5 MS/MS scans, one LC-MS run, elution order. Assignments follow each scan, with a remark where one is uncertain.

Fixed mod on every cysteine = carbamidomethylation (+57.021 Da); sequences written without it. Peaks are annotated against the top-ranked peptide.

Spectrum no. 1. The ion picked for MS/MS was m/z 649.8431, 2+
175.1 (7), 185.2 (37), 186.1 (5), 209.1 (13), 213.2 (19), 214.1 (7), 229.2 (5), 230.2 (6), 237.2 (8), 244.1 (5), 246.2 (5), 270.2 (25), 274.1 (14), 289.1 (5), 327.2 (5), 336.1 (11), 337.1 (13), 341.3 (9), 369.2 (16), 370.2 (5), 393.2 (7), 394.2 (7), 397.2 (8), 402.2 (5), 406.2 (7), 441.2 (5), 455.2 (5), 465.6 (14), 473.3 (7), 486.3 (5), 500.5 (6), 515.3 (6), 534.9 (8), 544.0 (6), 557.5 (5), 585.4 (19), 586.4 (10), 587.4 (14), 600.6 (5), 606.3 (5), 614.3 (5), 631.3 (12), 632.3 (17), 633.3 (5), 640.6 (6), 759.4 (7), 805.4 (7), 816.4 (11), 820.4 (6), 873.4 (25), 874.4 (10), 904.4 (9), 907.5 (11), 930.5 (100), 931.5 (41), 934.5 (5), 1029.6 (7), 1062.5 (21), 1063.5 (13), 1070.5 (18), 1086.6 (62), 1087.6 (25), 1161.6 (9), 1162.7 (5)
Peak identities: y1 (175.1), y2 (289.1), y3 (402.2), y4 (473.3), y5 (587.4), y7 (759.4), y8 (816.4), y9 (873.4), y10 (930.5), y11 (1029.6), y11++ (515.3), y12 (1086.6), y12++ (544.0), y13++ (600.6), b2 (213.2), b3 (270.2), b4 (369.2), a2 (185.2), a4 (341.3), b4 M+1 (370.2), y9 M+1 (874.4), y10 M+1 (931.5), y12 M+1 (1087.6)
Best candidate: VIGVGGGGN[Deamidated]NAINR, probability 90%; or VIGVGGGGNN[Deamidated]AINR, probability 10%
Too few site-determining ions to place the modification firmly.

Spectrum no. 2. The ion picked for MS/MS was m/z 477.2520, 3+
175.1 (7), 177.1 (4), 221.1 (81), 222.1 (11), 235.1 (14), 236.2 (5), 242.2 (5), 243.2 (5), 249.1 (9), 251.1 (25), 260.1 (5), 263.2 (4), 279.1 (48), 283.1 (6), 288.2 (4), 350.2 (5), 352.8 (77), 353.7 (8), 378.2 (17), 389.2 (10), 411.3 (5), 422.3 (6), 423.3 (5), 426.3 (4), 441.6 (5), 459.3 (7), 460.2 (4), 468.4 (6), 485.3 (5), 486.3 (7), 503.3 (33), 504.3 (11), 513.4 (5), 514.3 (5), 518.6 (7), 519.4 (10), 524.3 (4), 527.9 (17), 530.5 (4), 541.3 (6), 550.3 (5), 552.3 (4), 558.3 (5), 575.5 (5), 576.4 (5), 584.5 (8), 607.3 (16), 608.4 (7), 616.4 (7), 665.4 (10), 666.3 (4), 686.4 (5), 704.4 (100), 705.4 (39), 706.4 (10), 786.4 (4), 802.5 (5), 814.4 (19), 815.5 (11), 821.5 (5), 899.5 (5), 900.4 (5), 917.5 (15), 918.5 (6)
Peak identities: y1 (175.1), y2 (288.2), y3 (389.2), y4 (503.3), y5 (616.4), y7 (802.5), y8 (917.5), y8++ (459.3), y9++ (527.9), y10++ (584.5), b2 (263.2), b4 (513.4), b7 (814.4), y4-NH3 (486.3), a2 (235.1), y4 M+1 (504.3), b7 M+1 (815.5), y8 M+1 (918.5)
Best candidate: YVIHN[Deamidated]GEINTLR, probability 95%

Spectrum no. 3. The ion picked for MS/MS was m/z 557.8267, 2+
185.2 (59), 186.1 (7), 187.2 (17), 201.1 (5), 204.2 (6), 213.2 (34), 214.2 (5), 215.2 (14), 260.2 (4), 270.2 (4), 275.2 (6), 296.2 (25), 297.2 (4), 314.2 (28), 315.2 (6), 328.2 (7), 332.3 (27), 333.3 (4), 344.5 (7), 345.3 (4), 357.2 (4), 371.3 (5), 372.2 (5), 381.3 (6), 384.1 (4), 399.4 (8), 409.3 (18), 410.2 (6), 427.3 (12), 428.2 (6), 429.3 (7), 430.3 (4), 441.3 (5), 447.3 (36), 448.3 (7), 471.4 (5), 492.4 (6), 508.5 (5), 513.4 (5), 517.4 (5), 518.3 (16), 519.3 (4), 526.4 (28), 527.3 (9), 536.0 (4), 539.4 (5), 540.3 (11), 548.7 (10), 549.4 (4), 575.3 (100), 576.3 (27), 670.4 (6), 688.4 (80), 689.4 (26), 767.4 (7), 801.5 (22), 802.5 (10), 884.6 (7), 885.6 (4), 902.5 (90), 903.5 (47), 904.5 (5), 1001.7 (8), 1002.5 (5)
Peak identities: y2 (204.2), y3 (275.2), y4 (332.3), y5 (447.3), y6 (518.3), y7 (575.3), y8 (688.4), y9 (801.5), y10 (902.5), y11 (1001.7), b2 (213.2), b3 (314.2), b4 (427.3), b5 (540.3), y2-NH3 (187.2), y5-H2O (429.3), y8-H2O (670.4), y10-H2O (884.6), b3-H2O (296.2), b4-H2O (409.3), a2 (185.2), a4 (399.4), parent-H2O++ (548.7), y5 M+1 (448.3), y6 M+1 (519.3), y7 M+1 (576.3), y8 M+1 (689.4), y9 M+1 (802.5), y10 M+1 (903.5), y11 M+1 (1002.5)
Best candidate: IVTLIGAN[Deamidated]GAGK, probability 50%; or IVTLLGAN[Deamidated]GAGK, probability 50%
Mass alone cannot separate the I and L versions.

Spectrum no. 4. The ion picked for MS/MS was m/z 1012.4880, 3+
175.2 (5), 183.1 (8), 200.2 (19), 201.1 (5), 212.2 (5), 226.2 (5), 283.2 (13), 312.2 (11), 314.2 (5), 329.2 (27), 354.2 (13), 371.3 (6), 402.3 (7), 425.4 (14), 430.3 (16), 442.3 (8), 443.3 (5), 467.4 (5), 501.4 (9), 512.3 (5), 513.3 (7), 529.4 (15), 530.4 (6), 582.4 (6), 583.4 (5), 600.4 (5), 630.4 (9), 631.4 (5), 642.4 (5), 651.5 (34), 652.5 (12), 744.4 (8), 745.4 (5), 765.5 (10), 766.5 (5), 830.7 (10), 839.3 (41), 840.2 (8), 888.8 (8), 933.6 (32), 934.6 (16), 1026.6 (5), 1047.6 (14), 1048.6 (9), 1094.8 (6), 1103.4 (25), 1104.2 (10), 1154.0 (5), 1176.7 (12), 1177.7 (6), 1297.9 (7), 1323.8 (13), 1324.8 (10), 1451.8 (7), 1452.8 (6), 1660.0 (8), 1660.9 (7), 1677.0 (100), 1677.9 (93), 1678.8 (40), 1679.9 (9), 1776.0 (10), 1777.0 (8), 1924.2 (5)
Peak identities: y1 (175.2), y2 (312.2), y3 (425.4), y5 (651.5), y6 (765.5), y8 (933.6), y8++ (467.4), y9 (1047.6), y10 (1176.7), y11 (1323.8), y12 (1451.8), y14++ (839.3), y16 (1924.2), y19++ (1103.4), y23++ (1297.9), b2 (200.2), b3 (329.2), b4 (442.3), b5 (513.3), b6 (642.4), b12++ (630.4), y14-H2O (1660.0), y14-H2O++ (830.7), b2-NH3 (183.1), y5 M+1 (652.5), y6 M+1 (766.5), y8 M+1 (934.6), y9 M+1 (1048.6), y10 M+1 (1177.7), y11 M+1 (1324.8), y12 M+1 (1452.8), y14-H2O M+1 (1660.9)
Best candidate: AQELAESTPNAFVPQ[Deamidated]QFENPANPEIHR, probability 40%; or AQELAESTPNAFVPQQ[Deamidated]FENPANPEIHR, probability 35%; or AQELAESTPNAFVPQQFEN[Deamidated]PANPEIHR, probability 10%; or AQELAESTPN[Deamidated]AFVPQQFENPANPEIHR, probability 5%
Too few site-determining ions to place the modification firmly.

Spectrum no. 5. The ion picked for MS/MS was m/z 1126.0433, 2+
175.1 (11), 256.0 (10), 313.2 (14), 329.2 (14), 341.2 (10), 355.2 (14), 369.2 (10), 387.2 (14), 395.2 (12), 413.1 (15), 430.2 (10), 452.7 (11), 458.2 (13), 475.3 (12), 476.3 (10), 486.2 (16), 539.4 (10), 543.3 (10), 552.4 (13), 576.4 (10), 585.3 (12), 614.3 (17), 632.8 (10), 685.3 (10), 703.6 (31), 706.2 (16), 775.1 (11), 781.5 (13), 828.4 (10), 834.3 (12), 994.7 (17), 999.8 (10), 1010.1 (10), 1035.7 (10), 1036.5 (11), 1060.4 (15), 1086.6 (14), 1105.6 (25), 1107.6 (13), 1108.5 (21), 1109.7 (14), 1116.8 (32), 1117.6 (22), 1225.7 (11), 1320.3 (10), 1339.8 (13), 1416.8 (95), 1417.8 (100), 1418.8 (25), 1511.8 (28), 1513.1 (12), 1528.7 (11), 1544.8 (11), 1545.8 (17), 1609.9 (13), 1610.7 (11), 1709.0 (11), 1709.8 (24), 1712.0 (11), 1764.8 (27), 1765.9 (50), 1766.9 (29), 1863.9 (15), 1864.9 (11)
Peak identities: y1 (175.1), y9 (1035.7), y13 (1417.8), y14 (1545.8), y15 (1709.0), y16 (1765.9), b4 (387.2), b5 (486.2), b6 (543.3), b7 (706.2), b8 (834.3), y14-NH3 (1528.7), b4-H2O (369.2), a5 (458.2), parent-H2O++ (1116.8), y13 M+1 (1418.8), y16 M+1 (1766.9)
Best candidate: MPSAVGYQPTLATEMGALQ[Deamidated]ER, probability 70%; or MPSAVGYQ[Deamidated]PTLATEMGALQER, probability 5%; or other, probability 25%
Too few site-determining ions to place the modification firmly.

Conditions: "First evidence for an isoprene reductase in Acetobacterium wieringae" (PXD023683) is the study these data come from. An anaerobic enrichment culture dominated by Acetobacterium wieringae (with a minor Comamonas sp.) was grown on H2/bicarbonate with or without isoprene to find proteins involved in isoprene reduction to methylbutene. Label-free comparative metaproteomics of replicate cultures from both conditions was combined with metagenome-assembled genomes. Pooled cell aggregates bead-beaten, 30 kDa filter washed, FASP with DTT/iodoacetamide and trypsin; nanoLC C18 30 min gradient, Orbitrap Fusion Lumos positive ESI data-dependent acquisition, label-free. The sample: organism: enrichment culture (Acetobacterium wieringae and Comamonas sp.); material: cells; medium: H2/bicarbonate minimal medium; treatment: isoprene; time: 10 days. Digestion protease: trypsin. MS/MS on Orbitrap Fusion Lumos, fragmentation by HCD. Expect fragment mass errors of up to 0.5 m/z.